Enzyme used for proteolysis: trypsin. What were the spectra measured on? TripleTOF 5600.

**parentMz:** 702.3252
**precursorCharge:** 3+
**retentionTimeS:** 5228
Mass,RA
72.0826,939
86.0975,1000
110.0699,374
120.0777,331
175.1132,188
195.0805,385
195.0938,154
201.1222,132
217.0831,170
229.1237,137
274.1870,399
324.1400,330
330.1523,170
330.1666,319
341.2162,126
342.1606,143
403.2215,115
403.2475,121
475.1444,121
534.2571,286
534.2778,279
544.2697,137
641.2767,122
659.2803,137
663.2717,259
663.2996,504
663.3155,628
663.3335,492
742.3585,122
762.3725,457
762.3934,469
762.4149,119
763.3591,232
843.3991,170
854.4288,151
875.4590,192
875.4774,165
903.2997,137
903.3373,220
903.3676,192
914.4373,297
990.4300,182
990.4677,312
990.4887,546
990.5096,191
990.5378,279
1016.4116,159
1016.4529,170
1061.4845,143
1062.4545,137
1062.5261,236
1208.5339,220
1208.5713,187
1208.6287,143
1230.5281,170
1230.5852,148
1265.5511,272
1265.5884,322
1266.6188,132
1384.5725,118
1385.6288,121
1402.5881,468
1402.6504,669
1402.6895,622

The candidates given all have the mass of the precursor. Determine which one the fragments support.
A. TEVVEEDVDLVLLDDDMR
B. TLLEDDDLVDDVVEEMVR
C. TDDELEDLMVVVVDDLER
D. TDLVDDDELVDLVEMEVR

Candidate D. The number of matched b and y ions is 3 for A, 5 for B, 4 for C and 15 for D.

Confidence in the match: 0.99
Ions assigned:
- y1, 175.11
- y2, 274.19
- y3, 403.22
- y4, 534.28
- y5, 663.32
- y6, 762.37
- y7, 875.46
- y8, 990.49
- b2, 217.08
- b3, 330.17
- b5, 544.27
- b6, 659.28
- b8, 903.37
- b9, 1016.45
- b11, 1230.53
- b6-H2O, 641.28
- immonium V, 72.08
- immonium L/I, 86.10